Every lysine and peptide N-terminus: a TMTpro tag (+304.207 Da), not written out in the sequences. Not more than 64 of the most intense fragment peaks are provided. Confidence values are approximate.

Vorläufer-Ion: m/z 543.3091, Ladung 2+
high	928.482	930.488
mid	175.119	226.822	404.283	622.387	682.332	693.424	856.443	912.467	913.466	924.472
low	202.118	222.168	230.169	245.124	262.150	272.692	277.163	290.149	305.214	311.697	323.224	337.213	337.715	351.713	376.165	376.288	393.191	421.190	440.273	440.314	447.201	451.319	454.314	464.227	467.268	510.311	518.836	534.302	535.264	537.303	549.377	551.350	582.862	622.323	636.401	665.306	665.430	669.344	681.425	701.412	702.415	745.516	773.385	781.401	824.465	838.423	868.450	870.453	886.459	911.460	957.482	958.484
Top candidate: VFAAMSR, 0.99
Modified residues: only the fixed ones
Formula: C42[13C]7H81N11[15N]2O12S
Precursor error: +1.2 ppm
Measured neutral mass: 1084.604 Da
Order not shown by the fragments: none
Matched peaks: y1 175.119; y2 262.150; y3 393.191; y4 464.227; y5 535.264; y6 682.332; b1 404.283; b2 551.350; b3 622.387; b4 693.424; b5 824.465; y2-17 245.124; y3-17 376.165; y4-17 447.201; y6-17 665.306; a1 376.288; a4 665.430; p-18^2+ 534.302; internal FAA 290.149; internal FAAM 421.190; tag ion 305.214

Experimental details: Proteins were proteolysed with trypsin. Recorded on Orbitrap Fusion Lumos.